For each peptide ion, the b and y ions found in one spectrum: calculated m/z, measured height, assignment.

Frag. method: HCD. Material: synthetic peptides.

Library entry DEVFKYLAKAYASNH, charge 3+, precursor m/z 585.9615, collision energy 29
156.08 [47%] = y1
245.08 [100%] = b2
270.12 [9%] = y2
296.13 [3%] = y5^2
331.65 [2%] = y6^2
344.15 [31%] = b3
357.15 [14%] = y3
395.70 [15%] = y7^2
428.19 [28%] = y4
431.21 [6%] = y8^2
487.76 [4%] = y9^2
491.21 [6%] = b4
547.80 [1%] = b9^2
569.29 [18%] = y10^2
583.32 [14%] = b10^2
591.25 [39%] = y5
619.31 [3%] = b5
633.34 [20%] = y11^2
662.29 [42%] = y6
664.85 [2%] = b11^2
706.87 [39%] = y12^2
756.40 [21%] = y13^2
782.37 [7%] = b6
790.38 [7%] = y7
800.90 [3%] = b14^2
861.42 [6%] = y8
895.46 [6%] = b7
966.49 [9%] = b8
974.51 [3%] = y9
1094.59 [1%] = b9
1137.57 [4%] = y10

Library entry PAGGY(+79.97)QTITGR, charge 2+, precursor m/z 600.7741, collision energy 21
169.10 [46%] = b2
226.12 [7%] = b3
232.14 [13%] = y2
333.19 [42%] = y3
446.27 [6%] = y4
516.73 [24%] = y9^2
526.17 [7%] = b5
547.32 [6%] = y5
552.25 [43%] = y10^2
675.38 [16%] = y6
755.28 [4%] = b7
868.36 [20%] = b8
918.41 [7%] = y7
969.41 [4%] = b9
975.43 [12%] = y8
1032.45 [100%] = y9
1103.49 [19%] = y10

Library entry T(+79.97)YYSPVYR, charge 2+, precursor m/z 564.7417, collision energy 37
175.12 [15%] = y1
267.66 [5%] = y4^2
338.18 [4%] = y2
437.25 [3%] = y3
534.30 [42%] = y4
621.34 [100%] = y5
784.40 [64%] = y6
947.46 [33%] = y7

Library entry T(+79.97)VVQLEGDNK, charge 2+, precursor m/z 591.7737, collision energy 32
147.11 [18%] = y1
261.16 [42%] = y2
281.09 [8%] = b2
376.18 [5%] = y3
380.16 [10%] = b3
402.20 [4%] = y7^2
433.20 [38%] = y4
451.73 [13%] = y8^2
562.25 [52%] = y5
675.33 [88%] = y6
803.39 [98%] = y7
902.46 [100%] = y8
1001.53 [38%] = y9

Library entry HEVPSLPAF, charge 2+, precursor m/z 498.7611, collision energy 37
166.09 [100%] = y1
237.12 [23%] = y2
267.11 [67%] = b2
334.18 [29%] = y3
366.18 [81%] = b3
550.26 [25%] = b5
663.35 [50%] = b6